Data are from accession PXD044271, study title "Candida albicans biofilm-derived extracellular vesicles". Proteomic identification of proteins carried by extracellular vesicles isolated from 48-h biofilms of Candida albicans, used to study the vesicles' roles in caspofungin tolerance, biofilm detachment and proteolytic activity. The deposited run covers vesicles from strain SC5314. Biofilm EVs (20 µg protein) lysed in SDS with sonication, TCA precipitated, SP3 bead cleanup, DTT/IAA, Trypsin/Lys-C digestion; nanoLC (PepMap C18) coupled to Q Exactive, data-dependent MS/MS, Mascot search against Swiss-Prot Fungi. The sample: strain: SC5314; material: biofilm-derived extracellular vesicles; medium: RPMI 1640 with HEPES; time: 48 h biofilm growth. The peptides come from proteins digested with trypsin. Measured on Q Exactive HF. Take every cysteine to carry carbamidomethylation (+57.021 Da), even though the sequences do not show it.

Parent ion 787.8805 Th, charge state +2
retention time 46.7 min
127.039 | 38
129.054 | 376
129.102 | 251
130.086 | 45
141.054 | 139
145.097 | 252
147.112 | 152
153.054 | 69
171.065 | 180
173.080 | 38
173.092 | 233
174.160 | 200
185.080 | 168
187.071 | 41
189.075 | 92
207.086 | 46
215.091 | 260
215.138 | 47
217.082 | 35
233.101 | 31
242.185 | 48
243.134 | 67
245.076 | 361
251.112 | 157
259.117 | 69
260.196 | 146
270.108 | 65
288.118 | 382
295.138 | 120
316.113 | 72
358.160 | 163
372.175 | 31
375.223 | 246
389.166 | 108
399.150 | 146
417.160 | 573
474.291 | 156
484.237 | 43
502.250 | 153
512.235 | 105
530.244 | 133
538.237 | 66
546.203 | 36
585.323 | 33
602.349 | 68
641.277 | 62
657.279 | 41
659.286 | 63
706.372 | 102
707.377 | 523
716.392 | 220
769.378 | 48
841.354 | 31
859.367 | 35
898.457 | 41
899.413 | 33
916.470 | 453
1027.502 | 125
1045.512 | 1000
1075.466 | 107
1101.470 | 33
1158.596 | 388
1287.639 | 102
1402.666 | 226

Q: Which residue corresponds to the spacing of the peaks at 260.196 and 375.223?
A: Gap of 115.027 observed, consistent with residue mass 115.027 for aspartate (D).

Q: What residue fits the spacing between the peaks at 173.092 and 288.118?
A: That is a gap of 115.026, so it matches aspartate (D) (residue mass 115.027).

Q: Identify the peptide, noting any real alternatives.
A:
1) TADEIEEANQVDIK, secure

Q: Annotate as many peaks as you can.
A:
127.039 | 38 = none
129.054 | 376 = none
129.102 | 251 = y1-H2O+
130.086 | 45 = y1-NH3+
141.054 | 139 = none
145.097 | 252 = a2+
147.112 | 152 = y1+
153.054 | 69 = none
171.065 | 180 = none
173.080 | 38 = none
173.092 | 233 = b2+
174.160 | 200 = none
185.080 | 168 = none
187.071 | 41 = int. AD
189.075 | 92 = none
207.086 | 46 = none
215.091 | 260 = none
215.138 | 47 = int. EI-CO
217.082 | 35 = int. DE-CO
233.101 | 31 = none
242.185 | 48 = y2-H2O+
243.134 | 67 = int. EI
245.076 | 361 = int. DE
251.112 | 157 = none
259.117 | 69 = none
260.196 | 146 = y2+
270.108 | 65 = b3-H2O+
288.118 | 382 = b3+
295.138 | 120 = none
316.113 | 72 = int. ADE
358.160 | 163 = int. DEI
372.175 | 31 = int. EIE
375.223 | 246 = y3+
389.166 | 108 = a4+
399.150 | 146 = b4-H2O+
417.160 | 573 = b4+
474.291 | 156 = y4+
484.237 | 43 = none
502.250 | 153 = a5+
512.235 | 105 = b5-H2O+
530.244 | 133 = b5+
538.237 | 66 = none
546.203 | 36 = none
585.323 | 33 = y5-NH3+
602.349 | 68 = y5+
641.277 | 62 = b6-H2O+
657.279 | 41 = none
659.286 | 63 = b6+
706.372 | 102 = none
707.377 | 523 = none
716.392 | 220 = y6+
769.378 | 48 = none
841.354 | 31 = b8-H2O+
859.367 | 35 = b8+
898.457 | 41 = y8-H2O+
899.413 | 33 = none
916.470 | 453 = y8+
1027.502 | 125 = y9-H2O+
1045.512 | 1000 = y9+
1075.466 | 107 = none
1101.470 | 33 = b10+
1158.596 | 388 = y10+
1287.639 | 102 = y11+
1402.666 | 226 = y12+

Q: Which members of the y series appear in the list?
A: y1, y2, y3, y4, y5, y6, y8, y9, y10, y11 and y12.

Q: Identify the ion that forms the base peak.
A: m/z 1045.512: y9+, the last 9 residues (EEANQVDIK), charge 1+.

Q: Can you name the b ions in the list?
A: b2, b3, b4, b5, b6, b8 and b10.

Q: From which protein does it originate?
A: Cytochrome b-c1 complex subunit Rieske, mitochondrial (RIP1, A0A1D8PJX3), residues 119 to 132.